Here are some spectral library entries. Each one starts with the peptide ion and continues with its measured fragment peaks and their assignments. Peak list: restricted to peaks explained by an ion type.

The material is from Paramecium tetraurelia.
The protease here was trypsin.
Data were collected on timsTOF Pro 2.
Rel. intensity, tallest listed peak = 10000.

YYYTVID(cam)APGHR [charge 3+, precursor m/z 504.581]
110.07[522] (immonium H), 136.08[10000] (immonium Y), 173.13[1368] (int TV-28), 175.12[438] (y1), 201.12[1025] (int TV), 247.11[415] (int YT-18),
265.12[341] (int YT), 286.14[362] (int ID(cam)), 299.14[4187] (a2), 327.13[1560] (b2), 466.25[3142] (y4), 537.28[1573] (y5),
709.34[4304] (y6), 822.41[3728] (y7), 921.49[1036] (y8)
Conf.: probable, 90%